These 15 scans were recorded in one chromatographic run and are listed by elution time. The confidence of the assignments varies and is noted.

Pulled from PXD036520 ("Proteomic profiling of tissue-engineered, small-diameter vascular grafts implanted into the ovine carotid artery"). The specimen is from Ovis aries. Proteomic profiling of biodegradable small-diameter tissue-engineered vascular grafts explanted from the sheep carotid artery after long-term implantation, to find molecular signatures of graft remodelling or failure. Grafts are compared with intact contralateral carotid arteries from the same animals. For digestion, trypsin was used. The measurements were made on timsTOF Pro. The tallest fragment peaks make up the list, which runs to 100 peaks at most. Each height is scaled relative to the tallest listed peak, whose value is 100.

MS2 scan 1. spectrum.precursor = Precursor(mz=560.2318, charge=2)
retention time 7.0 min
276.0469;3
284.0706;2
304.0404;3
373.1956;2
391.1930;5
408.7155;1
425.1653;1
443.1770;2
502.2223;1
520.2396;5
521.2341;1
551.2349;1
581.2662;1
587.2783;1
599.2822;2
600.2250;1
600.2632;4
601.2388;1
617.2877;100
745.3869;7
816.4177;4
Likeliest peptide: C(pyrocam)C(cam)AKPESER (90%)
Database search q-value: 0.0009
Observed mass: 1118.449 Da
Ion assignments: 391.1930 y3, 520.2396 y4, 617.2877 y5, 745.3869 y6, 373.1956 y6 2+, 816.4177 y7, 408.7155 y7 2+, 304.0404 b2, 600.2250 b5, 502.2223 y4-H2O, 599.2822 y5-H2O, 600.2632 y5-NH3, 276.0469 a2, 551.2349 precursor-H2O 2+, 443.1770 internal PESE

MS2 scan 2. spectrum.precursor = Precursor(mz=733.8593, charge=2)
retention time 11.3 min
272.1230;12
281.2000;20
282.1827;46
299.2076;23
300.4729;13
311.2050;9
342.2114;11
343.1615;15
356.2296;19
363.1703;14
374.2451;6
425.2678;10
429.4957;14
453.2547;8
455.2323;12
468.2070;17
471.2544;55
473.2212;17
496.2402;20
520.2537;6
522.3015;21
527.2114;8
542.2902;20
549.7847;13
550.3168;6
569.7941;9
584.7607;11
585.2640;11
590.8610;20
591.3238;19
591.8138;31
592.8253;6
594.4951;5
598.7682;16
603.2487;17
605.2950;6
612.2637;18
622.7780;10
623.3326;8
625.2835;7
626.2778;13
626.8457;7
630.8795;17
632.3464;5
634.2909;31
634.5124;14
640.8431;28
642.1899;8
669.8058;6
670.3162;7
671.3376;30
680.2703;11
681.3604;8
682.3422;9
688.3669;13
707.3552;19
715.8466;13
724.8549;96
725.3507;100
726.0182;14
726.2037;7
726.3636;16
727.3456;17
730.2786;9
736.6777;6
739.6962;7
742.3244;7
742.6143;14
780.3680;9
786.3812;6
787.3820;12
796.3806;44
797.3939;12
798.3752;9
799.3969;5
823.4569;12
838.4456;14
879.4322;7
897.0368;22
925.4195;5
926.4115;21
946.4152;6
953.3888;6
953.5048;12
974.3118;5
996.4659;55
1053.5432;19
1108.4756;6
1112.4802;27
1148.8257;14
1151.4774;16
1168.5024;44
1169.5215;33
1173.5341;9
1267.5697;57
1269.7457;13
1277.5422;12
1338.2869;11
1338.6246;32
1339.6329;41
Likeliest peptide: KAVGDAENC(cam)YLAR (75%)
Observed mass: 1465.704 Da
Ion assignments: 522.3015 y4, 682.3422 y5, 796.3806 y6, 925.4195 y7, 996.4659 y8, 1168.5024 y10, 584.7607 y10 2+, 1267.5697 y11, 634.2909 y11 2+, 1338.6246 y12, 669.8058 y12 2+, 299.2076 b3, 356.2296 b4, 471.2544 b5, 542.2902 b6, 671.3376 b7, 1108.4756 b10, 342.2114 y3-NH3, 1151.4774 y10-NH3, 625.2835 y11-H2O 2+, 281.2000 b3-H2O, 282.1827 b3-NH3, 724.8549 precursor-H2O 2+, 725.3507 precursor-NH3 2+, 272.1230 internal VGD, 343.1615 internal AVGD, 585.2640 y10 2+ iso1, 1339.6329 y12 iso1

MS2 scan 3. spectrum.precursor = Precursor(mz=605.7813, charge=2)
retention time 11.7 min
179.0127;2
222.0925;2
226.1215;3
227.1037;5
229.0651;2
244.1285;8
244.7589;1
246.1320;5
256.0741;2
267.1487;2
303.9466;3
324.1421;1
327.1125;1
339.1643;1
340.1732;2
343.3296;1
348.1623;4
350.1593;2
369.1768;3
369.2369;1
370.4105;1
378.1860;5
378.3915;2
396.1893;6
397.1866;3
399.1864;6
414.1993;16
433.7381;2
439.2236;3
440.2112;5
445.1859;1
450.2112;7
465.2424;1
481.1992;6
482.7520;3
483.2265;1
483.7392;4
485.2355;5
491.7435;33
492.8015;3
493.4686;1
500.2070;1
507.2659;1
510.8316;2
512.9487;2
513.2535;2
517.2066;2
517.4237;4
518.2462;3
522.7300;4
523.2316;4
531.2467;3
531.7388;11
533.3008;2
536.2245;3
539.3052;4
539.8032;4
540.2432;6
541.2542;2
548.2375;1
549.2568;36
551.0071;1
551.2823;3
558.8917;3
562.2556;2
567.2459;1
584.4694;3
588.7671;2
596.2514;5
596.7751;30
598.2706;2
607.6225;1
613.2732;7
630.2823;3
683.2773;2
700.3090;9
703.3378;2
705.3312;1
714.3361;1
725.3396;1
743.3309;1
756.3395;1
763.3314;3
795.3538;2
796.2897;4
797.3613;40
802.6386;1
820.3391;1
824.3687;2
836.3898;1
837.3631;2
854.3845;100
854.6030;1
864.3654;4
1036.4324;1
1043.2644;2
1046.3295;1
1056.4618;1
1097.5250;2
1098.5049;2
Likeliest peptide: (carb)-ANKGPSYGMSR (80%); alternatively ANK(carb)GPSYGMSR (5%)
The peaks do not settle the modification site.
Observed mass: 1209.548 Da
Ion assignments under the best match: 450.2112 y4, 613.2732 y5, 700.3090 y6, 797.3613 y7, 399.1864 y7 2+, 854.3845 y8, 491.7435 y9 2+, 1036.4324 b10, 596.2514 y5-NH3, 683.2773 y6-NH3, 837.3631 y8-NH3, 483.2265 y9-NH3 2+, 540.2432 y10-NH3 2+, 397.1866 b4-NH3, 596.7751 precursor-H2O 2+

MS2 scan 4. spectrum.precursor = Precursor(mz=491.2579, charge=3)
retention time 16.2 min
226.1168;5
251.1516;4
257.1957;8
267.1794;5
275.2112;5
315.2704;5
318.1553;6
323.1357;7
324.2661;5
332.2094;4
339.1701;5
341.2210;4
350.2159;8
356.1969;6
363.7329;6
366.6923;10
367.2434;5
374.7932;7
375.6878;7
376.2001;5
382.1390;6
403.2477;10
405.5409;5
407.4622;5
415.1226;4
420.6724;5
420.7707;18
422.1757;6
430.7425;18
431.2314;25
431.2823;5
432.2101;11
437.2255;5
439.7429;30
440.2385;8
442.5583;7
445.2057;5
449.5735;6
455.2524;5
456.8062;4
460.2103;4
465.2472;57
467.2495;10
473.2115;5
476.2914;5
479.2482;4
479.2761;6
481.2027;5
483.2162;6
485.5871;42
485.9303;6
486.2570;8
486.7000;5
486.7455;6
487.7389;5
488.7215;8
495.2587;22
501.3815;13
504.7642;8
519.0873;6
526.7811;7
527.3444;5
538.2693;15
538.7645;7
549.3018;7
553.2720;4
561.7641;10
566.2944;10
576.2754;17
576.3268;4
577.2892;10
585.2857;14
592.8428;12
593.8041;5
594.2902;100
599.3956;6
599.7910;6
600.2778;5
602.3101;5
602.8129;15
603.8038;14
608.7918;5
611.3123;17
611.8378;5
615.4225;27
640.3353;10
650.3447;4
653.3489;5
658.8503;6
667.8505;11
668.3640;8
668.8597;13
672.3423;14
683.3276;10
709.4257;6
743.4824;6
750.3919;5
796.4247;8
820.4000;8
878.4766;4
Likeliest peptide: not identified
Observed mass: 1470.752 Da

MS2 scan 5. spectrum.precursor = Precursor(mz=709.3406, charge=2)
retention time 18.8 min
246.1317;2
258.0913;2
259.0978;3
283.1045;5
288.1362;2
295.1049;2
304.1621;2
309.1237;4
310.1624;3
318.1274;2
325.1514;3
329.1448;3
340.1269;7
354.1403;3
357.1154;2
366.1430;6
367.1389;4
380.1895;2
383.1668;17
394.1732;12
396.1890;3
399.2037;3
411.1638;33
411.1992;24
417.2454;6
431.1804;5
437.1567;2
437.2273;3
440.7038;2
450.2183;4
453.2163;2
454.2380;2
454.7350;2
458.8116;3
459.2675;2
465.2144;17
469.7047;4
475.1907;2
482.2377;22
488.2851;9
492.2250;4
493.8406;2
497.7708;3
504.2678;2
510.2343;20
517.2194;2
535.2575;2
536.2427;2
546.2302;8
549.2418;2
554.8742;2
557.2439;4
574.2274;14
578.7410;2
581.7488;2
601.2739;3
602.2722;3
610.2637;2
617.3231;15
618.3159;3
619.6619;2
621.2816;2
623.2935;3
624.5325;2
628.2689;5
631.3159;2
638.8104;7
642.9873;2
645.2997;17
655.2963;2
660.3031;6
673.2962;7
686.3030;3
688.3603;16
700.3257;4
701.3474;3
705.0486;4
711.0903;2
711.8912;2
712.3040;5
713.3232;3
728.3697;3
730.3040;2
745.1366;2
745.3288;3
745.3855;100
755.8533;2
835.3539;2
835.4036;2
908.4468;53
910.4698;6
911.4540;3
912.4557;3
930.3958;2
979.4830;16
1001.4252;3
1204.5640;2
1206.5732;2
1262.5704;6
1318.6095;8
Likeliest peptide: VGGN(-nh3)AGAYGAEALER (65%)
Observed mass: 1416.667 Da
Ion assignments: 304.1621 y2, 417.2454 y3, 488.2851 y4, 617.3231 y5, 688.3603 y6, 745.3855 y7, 908.4468 y8, 454.7350 y8 2+, 979.4830 y9, 1204.5640 y12, 1318.6095 y14, 510.2343 b7, 673.2962 b8, 730.3040 b9, 930.3958 b11, 1001.4252 b12, 728.3697 y7-NH3, 492.2250 b7-H2O, 655.2963 b8-H2O, 712.3040 b9-H2O, 482.2377 a7, 645.2997 a8, 700.3257 precursor-H2O 2+, 283.1045 internal GGN(-nh3)A, 329.1448 internal GAEA

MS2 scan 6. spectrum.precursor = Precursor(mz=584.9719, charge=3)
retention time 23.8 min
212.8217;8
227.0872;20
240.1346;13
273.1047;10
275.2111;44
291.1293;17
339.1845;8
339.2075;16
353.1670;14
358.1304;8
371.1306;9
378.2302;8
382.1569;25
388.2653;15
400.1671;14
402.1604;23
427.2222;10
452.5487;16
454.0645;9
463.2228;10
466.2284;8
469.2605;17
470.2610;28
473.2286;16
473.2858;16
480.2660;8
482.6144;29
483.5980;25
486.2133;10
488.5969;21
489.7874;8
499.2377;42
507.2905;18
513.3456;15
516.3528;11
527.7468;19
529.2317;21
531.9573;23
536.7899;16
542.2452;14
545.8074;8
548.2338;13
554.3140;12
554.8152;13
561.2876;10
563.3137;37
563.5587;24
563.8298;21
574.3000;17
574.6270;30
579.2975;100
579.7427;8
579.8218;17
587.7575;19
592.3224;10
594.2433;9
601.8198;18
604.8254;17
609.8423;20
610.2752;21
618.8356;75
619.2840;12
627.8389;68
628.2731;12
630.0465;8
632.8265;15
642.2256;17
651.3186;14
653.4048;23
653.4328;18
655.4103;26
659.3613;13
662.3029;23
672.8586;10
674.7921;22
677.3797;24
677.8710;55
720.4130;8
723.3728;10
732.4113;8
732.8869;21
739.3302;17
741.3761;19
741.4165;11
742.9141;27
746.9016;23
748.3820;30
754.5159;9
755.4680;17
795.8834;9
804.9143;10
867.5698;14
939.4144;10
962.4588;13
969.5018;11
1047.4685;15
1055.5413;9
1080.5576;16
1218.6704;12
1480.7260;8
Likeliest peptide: C(cam)KQ(-nh3)VEEELTHLQKK (35%)
Observed mass: 1751.894 Da
Ion assignments: 275.2111 y2, 516.3528 y4, 653.4048 y5, 563.3137 y9 2+, 627.8389 y10 2+, 677.3797 y11 2+, 732.8869 y12 2+, 400.1671 b3, 499.2377 b4, 628.2731 b5, 619.2840 b10 2+, 489.7874 y8-H2O 2+, 554.3140 y9-H2O 2+, 618.8356 y10-H2O 2+, 382.1569 b3-H2O, 610.2752 b5-H2O, 542.2452 b9-NH3 2+, 579.2975 precursor-NH3 3+, 473.2286 internal EELT, 554.8152 y9-H2O 2+ iso1

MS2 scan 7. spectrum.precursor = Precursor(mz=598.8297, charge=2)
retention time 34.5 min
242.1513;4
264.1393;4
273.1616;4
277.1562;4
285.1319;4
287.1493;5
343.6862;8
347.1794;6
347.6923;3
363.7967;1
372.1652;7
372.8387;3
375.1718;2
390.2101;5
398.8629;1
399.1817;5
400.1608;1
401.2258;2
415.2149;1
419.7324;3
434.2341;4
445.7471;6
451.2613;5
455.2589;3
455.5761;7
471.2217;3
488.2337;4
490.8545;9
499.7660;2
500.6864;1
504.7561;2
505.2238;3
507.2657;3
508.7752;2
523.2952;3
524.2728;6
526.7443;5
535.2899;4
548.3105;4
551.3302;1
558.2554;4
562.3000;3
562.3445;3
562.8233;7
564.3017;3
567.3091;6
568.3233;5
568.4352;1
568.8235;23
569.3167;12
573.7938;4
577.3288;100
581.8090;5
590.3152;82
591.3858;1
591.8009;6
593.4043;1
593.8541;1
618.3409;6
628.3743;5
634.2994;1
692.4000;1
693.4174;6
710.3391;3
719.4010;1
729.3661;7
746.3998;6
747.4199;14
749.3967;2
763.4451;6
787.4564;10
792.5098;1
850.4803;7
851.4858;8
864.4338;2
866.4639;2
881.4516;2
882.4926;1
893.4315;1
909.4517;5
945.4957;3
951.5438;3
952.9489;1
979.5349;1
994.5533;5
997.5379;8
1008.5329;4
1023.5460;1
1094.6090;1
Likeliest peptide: (carb)-RFSALQYLR (70%)
Observed mass: 1195.645 Da
Ion assignments: 451.2613 y3, 692.4000 y5, 763.4451 y6, 850.4803 y7, 997.5379 y8, 347.1794 b2, 618.3409 b5, 746.3998 b6, 909.4517 b7, 434.2341 y3-NH3, 562.3000 y4-NH3, 979.5349 y8-H2O, 488.2337 b4-NH3, 729.3661 b6-NH3, 881.4516 a7, 590.3152 precursor-NH3 2+

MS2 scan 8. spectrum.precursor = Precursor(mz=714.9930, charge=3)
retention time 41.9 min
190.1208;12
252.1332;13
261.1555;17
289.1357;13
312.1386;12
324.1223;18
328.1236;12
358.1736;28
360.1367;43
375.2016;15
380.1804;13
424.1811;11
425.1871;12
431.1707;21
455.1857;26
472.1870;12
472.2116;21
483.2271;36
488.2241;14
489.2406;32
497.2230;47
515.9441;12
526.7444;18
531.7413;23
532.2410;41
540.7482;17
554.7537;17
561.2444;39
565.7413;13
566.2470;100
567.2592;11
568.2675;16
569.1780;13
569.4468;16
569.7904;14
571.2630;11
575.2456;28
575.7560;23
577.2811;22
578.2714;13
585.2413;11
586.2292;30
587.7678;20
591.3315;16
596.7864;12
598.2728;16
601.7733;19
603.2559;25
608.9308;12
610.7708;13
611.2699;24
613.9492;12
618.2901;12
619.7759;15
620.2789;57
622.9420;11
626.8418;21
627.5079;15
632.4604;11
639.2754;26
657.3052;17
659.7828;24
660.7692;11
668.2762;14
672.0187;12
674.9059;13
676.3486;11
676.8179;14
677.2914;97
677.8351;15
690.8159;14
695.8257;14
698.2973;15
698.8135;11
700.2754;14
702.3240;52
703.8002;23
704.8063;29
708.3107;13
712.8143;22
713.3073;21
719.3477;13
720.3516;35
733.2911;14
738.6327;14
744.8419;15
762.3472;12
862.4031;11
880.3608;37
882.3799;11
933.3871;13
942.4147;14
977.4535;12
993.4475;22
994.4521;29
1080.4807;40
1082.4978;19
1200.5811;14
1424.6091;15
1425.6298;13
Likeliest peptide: FFEHFGDLSSADAVM(ox)NN(deam)PK (30%); alternatively FFEHFGDLSSADAVM(ox)N(deam)NPK (30%); alternatively FFEHFGDLSSADAVM(ox)NNPK picked at isotope +1 (30%)
Deamidation and a 13C precursor both add about 1 Da.
Observed mass: 2141.957 Da
Ion assignments under the best match: 620.2789 y5, 719.3477 y6, 532.2410 y10 2+, 575.7560 y11 2+, 424.1811 b3, 561.2444 b4, 708.3107 b5, 880.3608 b7, 993.4475 b8, 497.2230 b8 2+, 1080.4807 b9, 540.7482 b9 2+, 619.7759 b11 2+, 677.2914 b12 2+, 1424.6091 b13, 712.8143 b13 2+, 762.3472 b14 2+, 603.2559 y5-NH3, 702.3240 y6-NH3, 488.2241 b8-H2O 2+, 531.7413 b9-H2O 2+, 575.2456 b10-H2O 2+, 610.7708 b11-H2O 2+, 668.2762 b12-H2O 2+, 703.8002 b13-H2O 2+

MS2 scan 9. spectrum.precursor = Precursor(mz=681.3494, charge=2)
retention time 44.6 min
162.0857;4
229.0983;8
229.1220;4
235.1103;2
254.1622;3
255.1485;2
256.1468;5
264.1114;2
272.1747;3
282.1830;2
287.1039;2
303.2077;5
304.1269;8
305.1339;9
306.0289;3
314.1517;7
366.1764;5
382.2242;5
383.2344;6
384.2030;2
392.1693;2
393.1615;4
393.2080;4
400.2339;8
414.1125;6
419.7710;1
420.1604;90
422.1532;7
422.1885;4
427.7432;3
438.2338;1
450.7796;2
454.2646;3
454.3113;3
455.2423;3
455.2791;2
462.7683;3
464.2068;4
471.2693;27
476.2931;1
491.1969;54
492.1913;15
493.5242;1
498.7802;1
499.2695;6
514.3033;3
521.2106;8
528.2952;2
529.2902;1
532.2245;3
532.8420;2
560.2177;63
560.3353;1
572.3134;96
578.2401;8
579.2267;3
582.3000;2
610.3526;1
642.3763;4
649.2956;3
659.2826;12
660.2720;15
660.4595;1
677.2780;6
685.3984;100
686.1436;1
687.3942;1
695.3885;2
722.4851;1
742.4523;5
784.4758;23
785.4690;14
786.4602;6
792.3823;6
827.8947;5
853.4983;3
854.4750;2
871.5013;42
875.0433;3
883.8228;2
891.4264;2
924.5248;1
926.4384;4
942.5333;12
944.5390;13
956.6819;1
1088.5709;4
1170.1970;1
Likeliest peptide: C(pyrocam)LYASVLTAQPR (75%)
Observed mass: 1360.684 Da
Ion assignments: 272.1747 y2, 400.2339 y3, 471.2693 y4, 572.3134 y5, 685.3984 y6, 784.4758 y7, 871.5013 y8, 942.5333 y9, 420.1604 b3, 491.1969 b4, 891.4264 b8, 254.1622 y2-H2O, 255.1485 y2-NH3, 853.4983 y8-H2O, 854.4750 y8-NH3, 427.7432 y8-NH3 2+, 924.5248 y9-H2O, 462.7683 y9-H2O 2+, 1088.5709 y10-NH3, 560.2177 b5-H2O, 659.2826 b6-H2O, 229.0983 a2, 392.1693 a3, 235.1103 internal YA

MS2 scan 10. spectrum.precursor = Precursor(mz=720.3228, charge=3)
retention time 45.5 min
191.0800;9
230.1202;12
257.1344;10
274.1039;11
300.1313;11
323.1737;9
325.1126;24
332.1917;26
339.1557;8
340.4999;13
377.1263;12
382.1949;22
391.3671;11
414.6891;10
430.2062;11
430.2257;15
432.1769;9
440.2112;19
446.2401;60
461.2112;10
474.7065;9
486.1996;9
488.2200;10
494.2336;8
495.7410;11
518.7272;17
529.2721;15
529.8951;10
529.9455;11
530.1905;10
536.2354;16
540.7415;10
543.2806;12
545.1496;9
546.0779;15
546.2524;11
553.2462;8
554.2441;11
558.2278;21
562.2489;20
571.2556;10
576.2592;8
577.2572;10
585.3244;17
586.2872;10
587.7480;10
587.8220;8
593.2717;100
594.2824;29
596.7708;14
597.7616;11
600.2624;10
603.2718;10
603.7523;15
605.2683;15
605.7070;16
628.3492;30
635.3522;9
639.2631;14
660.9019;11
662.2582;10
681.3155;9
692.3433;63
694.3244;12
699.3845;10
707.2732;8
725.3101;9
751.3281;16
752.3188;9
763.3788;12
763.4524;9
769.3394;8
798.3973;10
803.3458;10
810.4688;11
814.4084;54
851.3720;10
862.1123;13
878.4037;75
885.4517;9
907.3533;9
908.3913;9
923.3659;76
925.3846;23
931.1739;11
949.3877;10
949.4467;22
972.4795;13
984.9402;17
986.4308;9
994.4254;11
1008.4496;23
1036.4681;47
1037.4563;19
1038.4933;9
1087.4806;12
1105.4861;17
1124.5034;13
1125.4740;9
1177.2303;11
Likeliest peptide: (carb)-FFEHFGDLSSADAVM(ox)NNAK (80%)
Observed mass: 2157.947 Da
Ion assignments: 332.1917 y3, 446.2401 y4, 593.2717 y5, 692.3433 y6, 763.3788 y7, 382.1949 y7 2+, 878.4037 y8, 949.4467 y9, 984.9402 y18 2+, 191.0800 b1, 751.3281 b5, 923.3659 b7, 1036.4681 b8, 518.7272 b8 2+, 562.2489 b9 2+, 529.2721 y5-CH4SO, 699.3845 y7-CH4SO, 814.4084 y8-CH4SO, 972.4795 y10-CH4SO, 769.3394 y15-H2O 2+, 1105.4861 b9-H2O, 553.2462 b9-H2O 2+, 725.3101 b13-H2O 2+, 274.1039 internal SAD, 300.1313 internal NNA

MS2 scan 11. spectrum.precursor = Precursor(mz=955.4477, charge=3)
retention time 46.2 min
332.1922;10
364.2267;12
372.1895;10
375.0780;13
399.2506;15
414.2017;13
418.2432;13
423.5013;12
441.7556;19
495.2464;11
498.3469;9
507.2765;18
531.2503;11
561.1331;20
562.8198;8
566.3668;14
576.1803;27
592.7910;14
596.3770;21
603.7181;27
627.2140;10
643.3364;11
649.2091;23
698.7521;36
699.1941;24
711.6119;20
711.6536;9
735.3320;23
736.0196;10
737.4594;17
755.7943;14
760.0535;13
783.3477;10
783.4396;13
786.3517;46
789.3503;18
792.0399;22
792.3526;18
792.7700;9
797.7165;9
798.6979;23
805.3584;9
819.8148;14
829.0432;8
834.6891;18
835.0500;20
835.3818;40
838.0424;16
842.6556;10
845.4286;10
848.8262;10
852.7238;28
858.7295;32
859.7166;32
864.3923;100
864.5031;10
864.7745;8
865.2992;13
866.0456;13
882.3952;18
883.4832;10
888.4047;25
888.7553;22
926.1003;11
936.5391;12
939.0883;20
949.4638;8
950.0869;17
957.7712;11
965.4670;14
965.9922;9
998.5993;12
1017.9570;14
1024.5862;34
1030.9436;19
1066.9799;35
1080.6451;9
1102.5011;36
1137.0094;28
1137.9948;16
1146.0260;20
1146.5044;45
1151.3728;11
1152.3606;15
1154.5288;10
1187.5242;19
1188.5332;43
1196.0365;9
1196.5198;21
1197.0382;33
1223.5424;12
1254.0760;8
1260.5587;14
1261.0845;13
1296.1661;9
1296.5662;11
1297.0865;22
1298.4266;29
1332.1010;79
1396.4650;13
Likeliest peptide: C(pyrocam)C(cam)AADDKEGC(cam)FVLEGPKLVASTQAALA (40%)
Observed mass: 2863.321 Da
Ion assignments: 375.0780 b3, 561.1331 b5, 649.2091 b11 2+, 698.7521 b12 2+, 819.8148 b14 2+, 1066.9799 b19 2+, 1102.5011 b20 2+, 1146.0260 b21 2+, 1196.5198 b22 2+, 1260.5587 b23 2+, 643.3364 y7-H2O, 1137.0094 b21-H2O 2+, 1187.5242 b22-H2O 2+

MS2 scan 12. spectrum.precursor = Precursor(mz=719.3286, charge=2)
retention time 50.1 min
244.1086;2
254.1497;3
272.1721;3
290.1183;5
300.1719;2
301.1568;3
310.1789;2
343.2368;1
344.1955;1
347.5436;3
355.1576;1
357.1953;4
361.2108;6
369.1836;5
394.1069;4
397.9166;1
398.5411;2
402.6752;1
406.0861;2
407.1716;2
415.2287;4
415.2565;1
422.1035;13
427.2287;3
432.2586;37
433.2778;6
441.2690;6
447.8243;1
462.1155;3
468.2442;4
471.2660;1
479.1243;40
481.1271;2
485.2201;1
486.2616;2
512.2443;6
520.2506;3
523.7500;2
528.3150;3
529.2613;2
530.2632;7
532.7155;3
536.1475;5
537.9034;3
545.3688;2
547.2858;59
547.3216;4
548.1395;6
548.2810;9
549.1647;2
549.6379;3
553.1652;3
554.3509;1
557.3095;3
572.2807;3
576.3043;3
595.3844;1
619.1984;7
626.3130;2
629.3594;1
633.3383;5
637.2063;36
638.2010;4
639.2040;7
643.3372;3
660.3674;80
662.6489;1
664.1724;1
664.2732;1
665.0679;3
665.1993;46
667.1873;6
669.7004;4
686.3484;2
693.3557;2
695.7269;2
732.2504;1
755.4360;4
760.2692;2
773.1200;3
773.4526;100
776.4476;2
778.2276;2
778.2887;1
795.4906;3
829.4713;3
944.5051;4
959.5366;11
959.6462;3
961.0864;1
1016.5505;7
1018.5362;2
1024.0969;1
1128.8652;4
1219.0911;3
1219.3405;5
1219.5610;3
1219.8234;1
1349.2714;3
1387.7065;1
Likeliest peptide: C(pyrocam)DYGWLLDASVR (70%)
Observed mass: 1436.643 Da
Ion assignments: 432.2586 y4, 547.2858 y5, 660.3674 y6, 773.4526 y7, 959.5366 y8, 1016.5505 y9, 422.1035 b3, 479.1243 b4, 665.1993 b5, 778.2887 b6, 344.1955 y3-NH3, 415.2287 y4-NH3, 530.2632 y5-NH3, 643.3372 y6-NH3, 755.4360 y7-H2O, 471.2660 y8-H2O 2+, 760.2692 b6-H2O, 394.1069 a3, 637.2063 a5, 244.1086 internal GW, 300.1719 internal WL, 357.1953 internal GWL, 407.1716 internal YGW

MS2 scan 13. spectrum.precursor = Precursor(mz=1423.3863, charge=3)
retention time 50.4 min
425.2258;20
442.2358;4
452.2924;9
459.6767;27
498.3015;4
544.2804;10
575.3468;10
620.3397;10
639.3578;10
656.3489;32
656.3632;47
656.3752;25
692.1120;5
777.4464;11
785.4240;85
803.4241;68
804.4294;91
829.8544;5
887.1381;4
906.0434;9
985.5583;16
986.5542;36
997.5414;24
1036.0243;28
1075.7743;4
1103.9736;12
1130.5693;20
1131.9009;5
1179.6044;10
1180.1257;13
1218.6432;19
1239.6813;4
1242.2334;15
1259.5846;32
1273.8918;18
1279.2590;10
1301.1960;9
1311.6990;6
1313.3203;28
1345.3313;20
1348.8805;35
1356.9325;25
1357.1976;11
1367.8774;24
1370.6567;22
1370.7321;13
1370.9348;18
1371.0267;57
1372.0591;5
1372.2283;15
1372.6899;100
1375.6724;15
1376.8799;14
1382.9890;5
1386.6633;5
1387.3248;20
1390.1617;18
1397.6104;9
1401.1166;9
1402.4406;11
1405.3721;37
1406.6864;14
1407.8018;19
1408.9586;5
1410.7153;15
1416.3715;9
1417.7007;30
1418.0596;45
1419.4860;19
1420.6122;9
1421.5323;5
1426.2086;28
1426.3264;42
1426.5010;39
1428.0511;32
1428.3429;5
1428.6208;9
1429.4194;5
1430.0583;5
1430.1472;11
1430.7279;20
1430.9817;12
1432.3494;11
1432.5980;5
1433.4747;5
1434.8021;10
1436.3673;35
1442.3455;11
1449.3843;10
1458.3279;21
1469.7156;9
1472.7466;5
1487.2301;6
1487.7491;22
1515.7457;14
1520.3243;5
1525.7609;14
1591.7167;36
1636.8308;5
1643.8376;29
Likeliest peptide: unknown
Observed mass: 4267.137 Da

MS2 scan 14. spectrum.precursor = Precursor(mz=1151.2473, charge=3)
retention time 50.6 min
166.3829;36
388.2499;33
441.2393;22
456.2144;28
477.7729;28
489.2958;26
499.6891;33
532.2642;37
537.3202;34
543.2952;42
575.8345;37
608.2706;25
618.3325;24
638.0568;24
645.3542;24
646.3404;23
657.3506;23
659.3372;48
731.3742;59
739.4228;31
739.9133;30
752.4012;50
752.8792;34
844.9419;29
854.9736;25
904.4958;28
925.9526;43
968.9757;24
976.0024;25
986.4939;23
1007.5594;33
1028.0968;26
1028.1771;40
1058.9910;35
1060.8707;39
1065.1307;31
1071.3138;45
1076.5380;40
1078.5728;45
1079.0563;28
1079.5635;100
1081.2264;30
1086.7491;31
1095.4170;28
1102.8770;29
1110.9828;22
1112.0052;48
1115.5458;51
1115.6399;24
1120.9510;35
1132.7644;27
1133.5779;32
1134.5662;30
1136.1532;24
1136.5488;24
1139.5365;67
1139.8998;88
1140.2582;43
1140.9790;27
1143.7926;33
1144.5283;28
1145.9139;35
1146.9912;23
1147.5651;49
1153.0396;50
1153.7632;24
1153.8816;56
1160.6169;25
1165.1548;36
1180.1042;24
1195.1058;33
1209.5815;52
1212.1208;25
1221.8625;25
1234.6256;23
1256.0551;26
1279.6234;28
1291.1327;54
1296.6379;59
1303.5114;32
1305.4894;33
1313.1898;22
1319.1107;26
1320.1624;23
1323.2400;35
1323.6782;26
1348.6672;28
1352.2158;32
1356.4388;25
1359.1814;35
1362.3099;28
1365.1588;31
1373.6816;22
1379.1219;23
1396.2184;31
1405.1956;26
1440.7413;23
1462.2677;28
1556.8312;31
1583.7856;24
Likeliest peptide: no peptide assigned
Observed mass: 3450.720 Da

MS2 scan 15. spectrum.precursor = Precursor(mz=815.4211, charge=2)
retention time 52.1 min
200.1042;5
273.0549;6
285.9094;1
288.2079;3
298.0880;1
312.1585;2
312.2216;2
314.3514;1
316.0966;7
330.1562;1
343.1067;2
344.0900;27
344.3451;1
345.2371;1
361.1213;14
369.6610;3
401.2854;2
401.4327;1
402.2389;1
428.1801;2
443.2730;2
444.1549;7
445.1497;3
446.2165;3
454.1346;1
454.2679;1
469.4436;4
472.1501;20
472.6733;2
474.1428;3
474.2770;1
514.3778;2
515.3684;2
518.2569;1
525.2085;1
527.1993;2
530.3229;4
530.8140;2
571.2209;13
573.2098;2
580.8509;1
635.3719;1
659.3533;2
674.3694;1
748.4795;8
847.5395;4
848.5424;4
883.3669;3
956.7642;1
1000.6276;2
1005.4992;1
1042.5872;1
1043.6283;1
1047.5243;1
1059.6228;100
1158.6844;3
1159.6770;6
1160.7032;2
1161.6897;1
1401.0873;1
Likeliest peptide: C(pyrocam)EAQVPDVSFLLLR (75%)
Observed mass: 1628.828 Da
Ion assignments: 288.2079 y2, 401.2854 y3, 514.3778 y4, 748.4795 y6, 847.5395 y7, 1059.6228 y9, 530.3229 y9 2+, 1158.6844 y10, 273.0549 b2, 344.0900 b3, 472.1501 b4, 571.2209 b5, 1042.5872 y9-NH3, 635.3719 y11-NH3 2+, 454.1346 b4-H2O, 316.0966 a3, 444.1549 a4, 200.1042 internal AQ, 312.1585 internal VPD